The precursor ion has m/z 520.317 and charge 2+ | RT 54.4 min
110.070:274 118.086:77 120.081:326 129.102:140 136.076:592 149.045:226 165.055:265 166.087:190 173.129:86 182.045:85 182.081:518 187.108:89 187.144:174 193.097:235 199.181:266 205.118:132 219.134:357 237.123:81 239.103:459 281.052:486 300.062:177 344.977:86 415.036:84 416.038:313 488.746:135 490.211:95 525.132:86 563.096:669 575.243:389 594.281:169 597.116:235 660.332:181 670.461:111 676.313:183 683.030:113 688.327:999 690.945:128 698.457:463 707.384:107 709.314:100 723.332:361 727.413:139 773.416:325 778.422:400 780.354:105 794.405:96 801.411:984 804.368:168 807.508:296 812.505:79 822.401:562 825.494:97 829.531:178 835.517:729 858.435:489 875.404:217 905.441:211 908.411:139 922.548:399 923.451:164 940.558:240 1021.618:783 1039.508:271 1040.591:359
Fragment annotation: 835.517 -> b7; 698.457 -> b6; 922.548 -> b8; 110.070 -> imm(H); 187.144 -> a2; 205.118 -> y2; 670.461 -> a6; 825.494 -> y7; 187.108 -> y2-H2O; 118.086 -> y1
Call: TLLRTIHSV
Chance of being right: 90%
Other contenders: none close
Molecular formula: C46H82N14O13
Calculated monoisotopic mass: 1038.6186 Da
Bond coverage: 4 of 8
Organism: Homo sapiens
Neutral mass: 1038.619 Da
Order not shown by the fragments: T1-L2, L3-I6
Further peaks fit a co-eluting peptide: DM(ox)ANRISAF (2+), giving 166.087 -> y1; 237.123 -> y2; 707.384 -> y6; 778.422 -> y7; 804.368 -> b7; 875.404 -> b8

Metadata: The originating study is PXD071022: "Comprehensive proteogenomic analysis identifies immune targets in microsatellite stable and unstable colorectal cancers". Organism(s): Homo sapiens. Recorded for this sample: material: primary tumor tissue (colon); clinical group: colorectal adenocarcinoma; extract: HLA class I peptides (W6/32 immunoprecipitation). The workflow contained no protease digestion step. Acquisition was done on Orbitrap Ascend.